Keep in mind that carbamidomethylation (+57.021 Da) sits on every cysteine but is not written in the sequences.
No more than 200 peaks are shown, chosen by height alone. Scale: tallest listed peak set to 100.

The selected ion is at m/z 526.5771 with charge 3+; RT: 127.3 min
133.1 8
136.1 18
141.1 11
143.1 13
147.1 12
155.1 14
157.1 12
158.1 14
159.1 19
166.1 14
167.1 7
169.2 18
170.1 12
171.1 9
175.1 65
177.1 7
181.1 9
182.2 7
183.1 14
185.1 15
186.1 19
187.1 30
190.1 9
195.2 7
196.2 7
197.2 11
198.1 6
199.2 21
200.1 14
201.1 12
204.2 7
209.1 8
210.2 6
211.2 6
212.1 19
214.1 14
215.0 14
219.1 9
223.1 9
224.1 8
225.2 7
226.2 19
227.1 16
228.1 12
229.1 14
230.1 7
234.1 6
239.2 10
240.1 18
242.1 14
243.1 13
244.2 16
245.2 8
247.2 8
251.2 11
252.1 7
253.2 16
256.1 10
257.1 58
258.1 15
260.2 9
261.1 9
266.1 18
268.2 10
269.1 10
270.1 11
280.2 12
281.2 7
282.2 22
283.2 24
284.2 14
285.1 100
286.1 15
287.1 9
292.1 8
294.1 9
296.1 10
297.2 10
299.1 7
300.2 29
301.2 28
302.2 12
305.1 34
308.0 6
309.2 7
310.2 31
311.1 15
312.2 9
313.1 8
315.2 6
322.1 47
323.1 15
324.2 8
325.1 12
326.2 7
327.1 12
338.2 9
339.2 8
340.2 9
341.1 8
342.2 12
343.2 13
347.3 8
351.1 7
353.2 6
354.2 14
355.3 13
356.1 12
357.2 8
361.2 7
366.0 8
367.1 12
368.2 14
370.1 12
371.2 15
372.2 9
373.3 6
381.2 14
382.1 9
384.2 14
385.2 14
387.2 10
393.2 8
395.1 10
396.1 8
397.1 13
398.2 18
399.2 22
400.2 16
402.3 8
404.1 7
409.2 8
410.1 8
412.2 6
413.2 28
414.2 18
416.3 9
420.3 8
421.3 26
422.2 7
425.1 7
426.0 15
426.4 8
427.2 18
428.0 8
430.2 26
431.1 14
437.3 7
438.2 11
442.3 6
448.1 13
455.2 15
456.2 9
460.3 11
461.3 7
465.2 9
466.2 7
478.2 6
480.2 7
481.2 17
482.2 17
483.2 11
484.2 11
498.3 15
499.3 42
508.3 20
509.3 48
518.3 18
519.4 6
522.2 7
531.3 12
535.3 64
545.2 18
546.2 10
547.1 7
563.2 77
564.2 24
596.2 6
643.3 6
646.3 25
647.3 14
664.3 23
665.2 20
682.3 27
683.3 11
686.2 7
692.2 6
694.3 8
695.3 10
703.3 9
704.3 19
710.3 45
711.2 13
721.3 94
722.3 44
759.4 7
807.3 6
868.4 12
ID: HFYDFFGENVFR 0.99
Precursor error: -0.3 ppm
Share of listed intensity explained: 25%
Bond coverage: 10 of 11
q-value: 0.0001
Source protein: Constitutive ornithine decarboxylase (speC, P21169)
Taxon: Escherichia coli
Measured neutral mass: 1576.709 Da
Order not fixed by the main ion series: H1-F2
Peaks accounted for: {"136.1": "immonium Y", "175.1": "y(1)", "257.1": "a(2)", "285.1": "b(2)", "305.1": "y(2)-17", "322.1": "y(2)", "361.2": "y(6)^2+", "421.3": "y(3)", "422.2": "y(3) isotope", "448.1": "b(3)", "508.3": "y(8)^2+", "522.2": "b(8)^2+", "535.3": "y(4)", "563.2": "b(4)", "564.2": "b(4) isotope", "664.3": "y(5)", "710.3": "b(5)", "711.2": "b(5) isotope", "721.3": "y(6) or y(11)^2+", "868.4": "y(7)"}

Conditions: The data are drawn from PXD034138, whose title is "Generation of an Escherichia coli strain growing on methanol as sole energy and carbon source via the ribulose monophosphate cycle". Organism: Escherichia coli. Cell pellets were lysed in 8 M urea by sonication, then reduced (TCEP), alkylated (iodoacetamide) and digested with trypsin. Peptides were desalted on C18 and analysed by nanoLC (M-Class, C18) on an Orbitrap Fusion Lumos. Experimental condition: material: cells. Enzyme used for proteolysis: trypsin. The mass spectrometer used for acquisition was Orbitrap Fusion Lumos. The fragment scans are low resolution (about ±0.5 m/z).